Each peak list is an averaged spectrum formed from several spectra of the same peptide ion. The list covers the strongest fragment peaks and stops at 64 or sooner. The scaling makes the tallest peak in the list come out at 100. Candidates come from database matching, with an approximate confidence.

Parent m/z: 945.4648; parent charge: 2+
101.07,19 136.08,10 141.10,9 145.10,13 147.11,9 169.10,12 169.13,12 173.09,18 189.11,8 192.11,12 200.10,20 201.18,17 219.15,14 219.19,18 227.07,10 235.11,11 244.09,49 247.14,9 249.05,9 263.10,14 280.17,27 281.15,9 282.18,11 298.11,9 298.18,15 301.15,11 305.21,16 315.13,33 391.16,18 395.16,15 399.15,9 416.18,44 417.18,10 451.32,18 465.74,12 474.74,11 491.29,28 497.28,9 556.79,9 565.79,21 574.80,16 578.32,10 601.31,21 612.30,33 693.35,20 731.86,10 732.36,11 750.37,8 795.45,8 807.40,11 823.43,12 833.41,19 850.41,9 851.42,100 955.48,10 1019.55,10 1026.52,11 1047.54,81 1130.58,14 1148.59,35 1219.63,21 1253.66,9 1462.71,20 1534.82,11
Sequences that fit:
1. (+304.21)-WSDGTPVTAQDFVY (99%)
Mods: an iTRAQ 8-plex tag on the N-terminus | Calculated mass: 1888.9150 Da | Order not shown by the fragments: P6-V7, Q10-D11, V13-Y14
Identified fragments:
m/z 281.15: y2
m/z 491.29: b1
m/z 578.32: b2
m/z 693.35: b3
m/z 750.37: b4
m/z 851.42: b5
m/z 1047.54: b7
m/z 1148.59: b8
m/z 1219.63: b9
m/z 1462.71: b11
m/z 732.36: b4-18
m/z 833.41: b5-18
m/z 1130.58: b8-18
m/z 823.43: a5
m/z 1019.55: a7
m/z 280.17: int(TPV-18)
m/z 298.18: int(TPV)
m/z 301.15: int(TAQ)
m/z 315.13: int(AQD)
m/z 391.16: int(QDF)
m/z 416.18: int(TAQD)
m/z 497.28: int(PVTAQ)
m/z 612.30: int(PVTAQD)
m/z 101.07: Imm-Q
m/z 136.08: Imm-Y
m/z 305.21: whole tag
m/z 417.18: int(TAQD) isotope

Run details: Sample origin: Escherichia coli. Method used for fragmentation: HCD.